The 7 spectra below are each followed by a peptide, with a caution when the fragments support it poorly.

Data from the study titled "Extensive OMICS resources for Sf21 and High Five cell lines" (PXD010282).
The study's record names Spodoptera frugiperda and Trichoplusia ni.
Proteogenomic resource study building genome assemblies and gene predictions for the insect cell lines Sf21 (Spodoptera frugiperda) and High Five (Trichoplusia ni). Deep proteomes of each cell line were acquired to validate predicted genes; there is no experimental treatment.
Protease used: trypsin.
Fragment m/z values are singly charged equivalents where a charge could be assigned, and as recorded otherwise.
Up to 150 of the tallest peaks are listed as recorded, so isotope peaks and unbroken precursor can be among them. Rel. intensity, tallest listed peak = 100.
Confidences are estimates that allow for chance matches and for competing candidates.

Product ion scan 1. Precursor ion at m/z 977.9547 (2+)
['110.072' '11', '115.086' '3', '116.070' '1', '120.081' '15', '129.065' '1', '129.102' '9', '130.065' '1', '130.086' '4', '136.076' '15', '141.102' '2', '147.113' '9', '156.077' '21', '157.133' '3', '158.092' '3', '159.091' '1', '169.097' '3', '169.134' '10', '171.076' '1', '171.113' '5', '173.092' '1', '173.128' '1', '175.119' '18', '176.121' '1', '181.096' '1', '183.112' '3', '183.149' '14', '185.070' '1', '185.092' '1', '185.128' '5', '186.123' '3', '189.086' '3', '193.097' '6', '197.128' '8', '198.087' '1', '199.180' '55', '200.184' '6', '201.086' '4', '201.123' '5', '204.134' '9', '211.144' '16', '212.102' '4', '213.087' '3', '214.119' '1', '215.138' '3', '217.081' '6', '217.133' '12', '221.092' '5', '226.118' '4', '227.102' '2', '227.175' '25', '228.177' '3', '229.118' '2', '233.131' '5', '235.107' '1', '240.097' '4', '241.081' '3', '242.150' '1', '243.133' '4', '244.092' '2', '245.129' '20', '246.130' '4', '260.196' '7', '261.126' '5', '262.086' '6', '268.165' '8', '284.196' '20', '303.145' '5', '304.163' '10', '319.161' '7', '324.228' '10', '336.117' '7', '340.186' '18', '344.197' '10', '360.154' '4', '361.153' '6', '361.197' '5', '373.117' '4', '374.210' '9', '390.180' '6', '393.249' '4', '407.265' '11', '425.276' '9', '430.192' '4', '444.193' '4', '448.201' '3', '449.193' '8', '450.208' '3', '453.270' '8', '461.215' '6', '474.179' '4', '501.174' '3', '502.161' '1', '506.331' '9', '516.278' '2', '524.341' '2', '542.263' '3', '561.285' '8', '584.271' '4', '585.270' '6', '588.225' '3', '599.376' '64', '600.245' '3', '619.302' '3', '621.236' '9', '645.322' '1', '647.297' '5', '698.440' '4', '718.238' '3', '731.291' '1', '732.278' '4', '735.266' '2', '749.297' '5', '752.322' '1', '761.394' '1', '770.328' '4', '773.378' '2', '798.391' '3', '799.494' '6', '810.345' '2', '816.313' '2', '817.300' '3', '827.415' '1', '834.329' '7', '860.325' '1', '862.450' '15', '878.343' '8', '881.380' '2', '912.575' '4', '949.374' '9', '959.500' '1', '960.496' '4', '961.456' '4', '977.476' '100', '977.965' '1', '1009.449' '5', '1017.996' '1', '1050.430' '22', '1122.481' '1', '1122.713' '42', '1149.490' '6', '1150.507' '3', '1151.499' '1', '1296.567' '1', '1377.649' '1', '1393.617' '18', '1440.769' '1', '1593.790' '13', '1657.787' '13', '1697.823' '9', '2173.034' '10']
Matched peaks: no ion series assigned
Peptide: not identified

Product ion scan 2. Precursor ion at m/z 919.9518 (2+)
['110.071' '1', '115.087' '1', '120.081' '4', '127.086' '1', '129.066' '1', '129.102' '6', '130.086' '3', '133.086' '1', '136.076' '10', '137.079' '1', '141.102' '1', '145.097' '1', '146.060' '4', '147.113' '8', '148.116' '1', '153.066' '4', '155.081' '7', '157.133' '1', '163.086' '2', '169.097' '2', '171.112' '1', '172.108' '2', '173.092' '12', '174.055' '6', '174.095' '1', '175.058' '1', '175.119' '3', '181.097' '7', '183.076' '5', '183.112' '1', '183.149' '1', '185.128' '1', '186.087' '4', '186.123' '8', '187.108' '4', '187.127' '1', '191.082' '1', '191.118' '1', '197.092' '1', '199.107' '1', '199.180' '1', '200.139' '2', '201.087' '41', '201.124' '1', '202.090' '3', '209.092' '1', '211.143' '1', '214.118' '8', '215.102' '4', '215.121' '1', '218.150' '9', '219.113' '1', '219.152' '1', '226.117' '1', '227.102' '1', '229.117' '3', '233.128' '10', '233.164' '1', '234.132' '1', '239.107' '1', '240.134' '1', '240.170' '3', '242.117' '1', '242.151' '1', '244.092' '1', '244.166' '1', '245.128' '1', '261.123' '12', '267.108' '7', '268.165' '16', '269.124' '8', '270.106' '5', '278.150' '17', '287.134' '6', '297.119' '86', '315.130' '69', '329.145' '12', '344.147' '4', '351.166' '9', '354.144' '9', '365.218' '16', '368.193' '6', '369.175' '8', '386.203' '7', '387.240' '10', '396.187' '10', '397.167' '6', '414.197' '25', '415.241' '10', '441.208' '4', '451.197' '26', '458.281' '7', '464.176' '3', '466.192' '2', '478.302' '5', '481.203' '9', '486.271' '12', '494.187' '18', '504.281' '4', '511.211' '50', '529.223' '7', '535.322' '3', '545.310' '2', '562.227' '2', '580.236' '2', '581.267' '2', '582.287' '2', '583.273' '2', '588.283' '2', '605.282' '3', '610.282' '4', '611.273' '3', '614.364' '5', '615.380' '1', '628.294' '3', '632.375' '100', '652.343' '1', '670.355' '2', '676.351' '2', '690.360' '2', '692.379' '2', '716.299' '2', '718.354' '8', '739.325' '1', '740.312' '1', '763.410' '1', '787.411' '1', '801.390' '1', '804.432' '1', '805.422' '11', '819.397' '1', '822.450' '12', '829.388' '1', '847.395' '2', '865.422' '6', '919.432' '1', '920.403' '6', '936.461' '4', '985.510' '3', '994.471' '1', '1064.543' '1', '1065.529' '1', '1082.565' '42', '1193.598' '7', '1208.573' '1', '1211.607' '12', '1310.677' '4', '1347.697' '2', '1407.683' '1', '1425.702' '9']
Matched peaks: no ion series assigned
Peptide: no confident match

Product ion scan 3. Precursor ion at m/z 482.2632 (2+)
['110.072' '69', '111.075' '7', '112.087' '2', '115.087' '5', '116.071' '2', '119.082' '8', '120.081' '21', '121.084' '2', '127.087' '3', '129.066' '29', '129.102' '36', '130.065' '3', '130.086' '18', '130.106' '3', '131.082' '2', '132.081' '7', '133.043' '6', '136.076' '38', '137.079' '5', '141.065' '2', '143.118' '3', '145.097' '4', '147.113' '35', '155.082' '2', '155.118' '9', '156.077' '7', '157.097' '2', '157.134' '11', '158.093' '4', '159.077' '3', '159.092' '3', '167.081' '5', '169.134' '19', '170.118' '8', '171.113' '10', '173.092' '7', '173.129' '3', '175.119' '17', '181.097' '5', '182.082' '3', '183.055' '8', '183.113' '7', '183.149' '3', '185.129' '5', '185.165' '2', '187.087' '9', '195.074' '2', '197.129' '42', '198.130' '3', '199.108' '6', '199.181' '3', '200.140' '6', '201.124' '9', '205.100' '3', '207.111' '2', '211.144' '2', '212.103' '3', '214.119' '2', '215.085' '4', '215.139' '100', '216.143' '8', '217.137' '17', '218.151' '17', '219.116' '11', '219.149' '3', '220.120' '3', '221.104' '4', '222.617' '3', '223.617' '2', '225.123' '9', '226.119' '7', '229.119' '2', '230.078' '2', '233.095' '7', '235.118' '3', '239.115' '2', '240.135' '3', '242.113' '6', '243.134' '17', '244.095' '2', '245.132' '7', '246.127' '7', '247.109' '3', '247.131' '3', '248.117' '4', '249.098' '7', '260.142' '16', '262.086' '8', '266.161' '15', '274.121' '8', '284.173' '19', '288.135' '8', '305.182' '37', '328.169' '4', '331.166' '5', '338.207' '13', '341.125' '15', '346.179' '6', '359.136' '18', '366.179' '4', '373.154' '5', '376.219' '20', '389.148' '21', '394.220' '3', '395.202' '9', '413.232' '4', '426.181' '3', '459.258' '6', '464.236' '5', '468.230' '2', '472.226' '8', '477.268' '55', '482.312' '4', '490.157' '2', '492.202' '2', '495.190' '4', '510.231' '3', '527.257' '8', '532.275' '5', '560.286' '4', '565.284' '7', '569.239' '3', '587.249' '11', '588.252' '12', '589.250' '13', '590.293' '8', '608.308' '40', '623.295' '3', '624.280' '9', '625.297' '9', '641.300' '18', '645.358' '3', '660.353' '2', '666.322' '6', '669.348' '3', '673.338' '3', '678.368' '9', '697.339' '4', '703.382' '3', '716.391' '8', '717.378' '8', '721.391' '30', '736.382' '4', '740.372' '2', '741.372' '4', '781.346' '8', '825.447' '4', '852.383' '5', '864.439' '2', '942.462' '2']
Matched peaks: [(147.113, "y1+"), (218.151, "y2+"), (305.182, "y3+"), (376.219, "y4+"), (477.268, "y5+"), (608.308, "y6+"), (721.391, "y7+"), (243.134, "b2+"), (129.102, "y1-H2O+"), (130.086, "y1-NH3+"), (200.140, "y2-H2O+"), (201.124, "y2-NH3+"), (459.258, "y5-H2O+"), (590.293, "y6-H2O+"), (703.382, "y7-H2O+"), (225.123, "b2-H2O+"), (338.207, "b3-H2O+"), (215.139, "a2+"), (328.169, "int(LMT-H2O)"), (346.179, "int(LMT)"), (130.106, "y1-H2O+ isotope"), (216.143, "a2+ isotope")]
Peptide: EILMTASAK, almost certain
Molecular formula: C41H74N10O14S | Mass error: +1.2 ppm | Cleavages seen: 7 of 8 | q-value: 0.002

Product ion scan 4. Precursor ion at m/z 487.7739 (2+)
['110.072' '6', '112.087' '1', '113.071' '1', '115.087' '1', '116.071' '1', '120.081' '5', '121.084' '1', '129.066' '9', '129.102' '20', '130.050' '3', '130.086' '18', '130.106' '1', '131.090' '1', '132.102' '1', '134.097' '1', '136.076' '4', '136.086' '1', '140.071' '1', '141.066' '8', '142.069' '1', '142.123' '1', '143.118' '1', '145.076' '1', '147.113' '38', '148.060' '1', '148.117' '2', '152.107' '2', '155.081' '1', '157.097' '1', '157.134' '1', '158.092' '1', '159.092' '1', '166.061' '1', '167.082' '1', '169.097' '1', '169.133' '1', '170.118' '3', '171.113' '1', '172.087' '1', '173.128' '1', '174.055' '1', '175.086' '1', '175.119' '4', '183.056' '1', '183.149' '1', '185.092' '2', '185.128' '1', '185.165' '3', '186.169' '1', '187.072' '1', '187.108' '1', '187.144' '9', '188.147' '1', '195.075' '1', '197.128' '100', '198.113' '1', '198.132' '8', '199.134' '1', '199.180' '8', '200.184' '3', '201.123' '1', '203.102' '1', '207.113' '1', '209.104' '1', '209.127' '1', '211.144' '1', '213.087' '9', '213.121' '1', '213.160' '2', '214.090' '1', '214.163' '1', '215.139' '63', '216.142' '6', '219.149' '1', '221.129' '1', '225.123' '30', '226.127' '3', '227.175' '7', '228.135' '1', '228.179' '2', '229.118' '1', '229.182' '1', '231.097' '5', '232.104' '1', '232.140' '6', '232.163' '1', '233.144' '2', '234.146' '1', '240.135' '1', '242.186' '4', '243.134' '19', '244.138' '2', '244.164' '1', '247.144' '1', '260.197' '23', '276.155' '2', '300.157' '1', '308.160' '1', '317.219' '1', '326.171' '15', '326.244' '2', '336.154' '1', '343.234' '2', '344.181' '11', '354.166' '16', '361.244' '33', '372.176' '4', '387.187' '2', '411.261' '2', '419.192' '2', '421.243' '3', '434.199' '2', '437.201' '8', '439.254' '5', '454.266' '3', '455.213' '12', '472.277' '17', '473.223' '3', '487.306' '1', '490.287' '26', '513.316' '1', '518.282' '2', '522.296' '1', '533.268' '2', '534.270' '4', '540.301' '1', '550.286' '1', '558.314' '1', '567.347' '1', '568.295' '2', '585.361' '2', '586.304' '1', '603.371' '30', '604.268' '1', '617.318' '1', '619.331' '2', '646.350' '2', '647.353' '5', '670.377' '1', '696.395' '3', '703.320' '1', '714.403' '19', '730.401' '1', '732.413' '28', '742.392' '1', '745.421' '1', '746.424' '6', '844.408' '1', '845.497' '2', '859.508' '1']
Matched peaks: [(147.113, "y1+"), (260.197, "y2+"), (361.244, "y3+"), (490.287, "y4+"), (603.371, "y5+"), (732.413, "y6+"), (845.497, "y7+"), (243.134, "b2+"), (372.176, "b3+"), (129.102, "y1-H2O+"), (130.086, "y1-NH3+"), (242.186, "y2-H2O+"), (343.234, "y3-H2O+"), (472.277, "y4-H2O+"), (585.361, "y5-H2O+"), (714.403, "y6-H2O+"), (225.123, "b2-H2O+"), (354.166, "b3-H2O+"), (215.139, "a2+"), (344.181, "a3+"), (203.102, "int(ET-CO)"), (213.087, "int(ET-H2O)"), (231.097, "int(ET)"), (473.223, "int(ELET)"), (130.106, "y1-H2O+ isotope"), (131.090, "y1-NH3+ isotope"), (148.117, "y1+ isotope"), (214.090, "int(ET-H2O) isotope"), (216.142, "a2+ isotope"), (226.127, "b2-H2O+ isotope"), (244.138, "b2+ isotope")]
Peptide: ELELETLK, almost certain
Molecular formula: C43H75N9O16 | Mass error: +0.1 ppm | Cleavages seen: 7 of 7 | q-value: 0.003

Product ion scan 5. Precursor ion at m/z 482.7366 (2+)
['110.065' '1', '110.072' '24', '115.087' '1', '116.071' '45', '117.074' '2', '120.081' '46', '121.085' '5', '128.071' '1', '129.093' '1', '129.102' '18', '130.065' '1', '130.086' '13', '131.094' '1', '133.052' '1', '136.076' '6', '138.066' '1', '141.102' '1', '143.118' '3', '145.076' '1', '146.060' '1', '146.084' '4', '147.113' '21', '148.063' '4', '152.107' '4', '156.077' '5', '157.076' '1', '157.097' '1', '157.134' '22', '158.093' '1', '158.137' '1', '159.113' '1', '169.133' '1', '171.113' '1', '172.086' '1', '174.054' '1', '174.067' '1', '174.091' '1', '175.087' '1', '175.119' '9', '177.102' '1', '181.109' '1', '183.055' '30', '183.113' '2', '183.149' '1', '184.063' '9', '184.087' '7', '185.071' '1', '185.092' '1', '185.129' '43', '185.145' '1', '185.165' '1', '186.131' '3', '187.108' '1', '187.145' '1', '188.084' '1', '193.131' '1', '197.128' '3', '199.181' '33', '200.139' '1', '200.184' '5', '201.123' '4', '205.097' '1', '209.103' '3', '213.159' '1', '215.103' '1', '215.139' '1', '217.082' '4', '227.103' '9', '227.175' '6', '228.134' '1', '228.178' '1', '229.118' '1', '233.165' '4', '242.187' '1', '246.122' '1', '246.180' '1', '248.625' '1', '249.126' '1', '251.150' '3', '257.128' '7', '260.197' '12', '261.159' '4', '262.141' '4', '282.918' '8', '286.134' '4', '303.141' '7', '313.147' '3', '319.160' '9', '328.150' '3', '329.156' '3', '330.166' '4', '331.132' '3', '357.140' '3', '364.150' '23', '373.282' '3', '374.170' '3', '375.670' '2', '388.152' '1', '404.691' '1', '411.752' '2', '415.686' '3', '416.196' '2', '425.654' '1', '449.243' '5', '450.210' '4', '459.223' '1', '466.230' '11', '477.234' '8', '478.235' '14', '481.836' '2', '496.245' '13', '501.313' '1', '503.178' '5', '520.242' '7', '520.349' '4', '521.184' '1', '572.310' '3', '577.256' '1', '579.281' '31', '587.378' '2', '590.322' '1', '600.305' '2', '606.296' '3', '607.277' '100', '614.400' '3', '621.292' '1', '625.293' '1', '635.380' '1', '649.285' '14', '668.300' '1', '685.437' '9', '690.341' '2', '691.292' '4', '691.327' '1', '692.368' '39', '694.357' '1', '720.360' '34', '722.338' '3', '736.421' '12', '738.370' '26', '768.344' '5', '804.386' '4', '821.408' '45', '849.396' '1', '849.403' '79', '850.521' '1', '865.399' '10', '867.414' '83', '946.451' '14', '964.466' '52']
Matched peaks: no ion series assigned
Peptide: none found

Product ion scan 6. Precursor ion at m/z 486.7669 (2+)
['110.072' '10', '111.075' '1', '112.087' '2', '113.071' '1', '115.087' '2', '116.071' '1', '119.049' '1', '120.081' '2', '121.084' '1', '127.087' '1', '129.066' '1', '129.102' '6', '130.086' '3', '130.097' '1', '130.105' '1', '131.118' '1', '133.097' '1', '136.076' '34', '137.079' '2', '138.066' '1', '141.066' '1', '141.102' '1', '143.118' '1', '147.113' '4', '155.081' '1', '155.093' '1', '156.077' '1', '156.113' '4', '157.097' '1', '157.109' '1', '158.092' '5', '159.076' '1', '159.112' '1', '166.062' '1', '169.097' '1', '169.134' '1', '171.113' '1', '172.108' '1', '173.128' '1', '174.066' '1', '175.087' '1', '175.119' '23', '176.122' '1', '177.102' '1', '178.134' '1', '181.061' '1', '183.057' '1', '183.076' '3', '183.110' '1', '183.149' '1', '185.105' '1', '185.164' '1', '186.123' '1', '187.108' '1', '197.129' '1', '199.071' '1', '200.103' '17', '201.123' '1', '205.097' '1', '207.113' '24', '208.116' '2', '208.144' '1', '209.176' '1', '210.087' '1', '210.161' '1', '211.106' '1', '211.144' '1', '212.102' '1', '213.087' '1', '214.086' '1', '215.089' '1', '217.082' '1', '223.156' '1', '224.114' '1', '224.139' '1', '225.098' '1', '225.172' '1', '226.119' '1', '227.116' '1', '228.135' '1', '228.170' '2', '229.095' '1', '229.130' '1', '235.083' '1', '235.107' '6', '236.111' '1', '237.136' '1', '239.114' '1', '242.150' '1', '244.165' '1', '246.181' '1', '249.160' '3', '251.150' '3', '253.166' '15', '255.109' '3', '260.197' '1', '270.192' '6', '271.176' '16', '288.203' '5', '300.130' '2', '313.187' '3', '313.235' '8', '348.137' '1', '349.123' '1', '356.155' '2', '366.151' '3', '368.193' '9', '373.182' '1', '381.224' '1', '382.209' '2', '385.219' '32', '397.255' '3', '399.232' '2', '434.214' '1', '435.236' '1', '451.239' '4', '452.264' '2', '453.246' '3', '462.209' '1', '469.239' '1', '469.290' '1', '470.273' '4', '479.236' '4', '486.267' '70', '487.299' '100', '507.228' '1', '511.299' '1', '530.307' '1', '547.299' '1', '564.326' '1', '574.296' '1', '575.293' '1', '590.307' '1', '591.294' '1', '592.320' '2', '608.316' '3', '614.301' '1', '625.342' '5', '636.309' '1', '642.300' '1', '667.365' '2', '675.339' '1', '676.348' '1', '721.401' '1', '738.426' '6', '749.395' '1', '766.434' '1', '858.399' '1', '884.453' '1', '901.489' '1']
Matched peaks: [(147.113, "y1+"), (260.197, "y2+"), (397.255, "y3+"), (511.299, "y4+"), (625.342, "y5+"), (738.426, "y6+"), (901.489, "y7+"), (235.107, "b2+"), (129.102, "y1-H2O+"), (130.086, "y1-NH3+"), (608.316, "y5-NH3+"), (721.401, "y6-NH3+"), (207.113, "a2+"), (366.151, "int(NNH)"), (479.236, "int(INNH)"), (110.072, "immonium H"), (136.076, "immonium Y"), (111.075, "immonium H isotope"), (130.105, "y1-H2O+ isotope"), (137.079, "immonium Y isotope"), (208.116, "a2+ isotope"), (236.111, "b2+ isotope")]
Peptide: AYINNHLK, almost certain
Molecular formula: C44H69N13O12 | Mass error: +0.4 ppm | Cleavages seen: 7 of 7 | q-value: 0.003 | Protein match: Transmembrane 9 superfamily member (LOC118273184, A0A2H1WXU4)

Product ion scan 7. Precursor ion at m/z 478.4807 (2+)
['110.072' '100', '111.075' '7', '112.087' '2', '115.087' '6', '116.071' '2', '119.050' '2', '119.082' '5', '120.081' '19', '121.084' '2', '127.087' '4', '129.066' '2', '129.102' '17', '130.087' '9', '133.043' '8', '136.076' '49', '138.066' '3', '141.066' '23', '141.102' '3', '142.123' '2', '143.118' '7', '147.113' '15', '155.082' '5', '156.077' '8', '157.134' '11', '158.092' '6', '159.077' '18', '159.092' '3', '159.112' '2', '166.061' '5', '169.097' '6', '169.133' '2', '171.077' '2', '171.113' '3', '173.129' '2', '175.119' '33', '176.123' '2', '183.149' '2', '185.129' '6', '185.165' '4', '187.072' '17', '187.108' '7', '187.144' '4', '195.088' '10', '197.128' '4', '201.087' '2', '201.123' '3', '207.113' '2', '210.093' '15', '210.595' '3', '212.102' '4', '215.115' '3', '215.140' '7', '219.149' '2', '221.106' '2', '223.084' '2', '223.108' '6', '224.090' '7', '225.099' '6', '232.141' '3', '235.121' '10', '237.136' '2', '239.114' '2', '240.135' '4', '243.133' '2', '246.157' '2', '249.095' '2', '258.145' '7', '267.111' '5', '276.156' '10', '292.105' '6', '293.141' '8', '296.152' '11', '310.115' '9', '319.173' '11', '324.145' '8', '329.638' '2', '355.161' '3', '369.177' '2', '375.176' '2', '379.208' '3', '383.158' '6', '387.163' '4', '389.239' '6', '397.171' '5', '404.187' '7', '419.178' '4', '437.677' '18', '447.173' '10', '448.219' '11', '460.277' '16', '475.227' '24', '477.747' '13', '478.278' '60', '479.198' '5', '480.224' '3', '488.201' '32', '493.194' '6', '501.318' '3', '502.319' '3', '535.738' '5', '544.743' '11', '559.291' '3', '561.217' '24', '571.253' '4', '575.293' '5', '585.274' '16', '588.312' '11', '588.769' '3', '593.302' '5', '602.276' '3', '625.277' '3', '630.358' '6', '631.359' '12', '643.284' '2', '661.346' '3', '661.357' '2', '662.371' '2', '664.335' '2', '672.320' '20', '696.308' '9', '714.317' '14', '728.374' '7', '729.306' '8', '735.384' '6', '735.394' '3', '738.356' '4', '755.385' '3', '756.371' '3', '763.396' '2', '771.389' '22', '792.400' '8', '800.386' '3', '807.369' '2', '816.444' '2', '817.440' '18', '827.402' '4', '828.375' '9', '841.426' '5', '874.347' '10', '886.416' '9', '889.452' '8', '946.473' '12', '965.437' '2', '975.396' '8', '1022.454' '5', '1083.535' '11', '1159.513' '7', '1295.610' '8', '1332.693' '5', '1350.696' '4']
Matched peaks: no ion series assigned
Peptide: unknown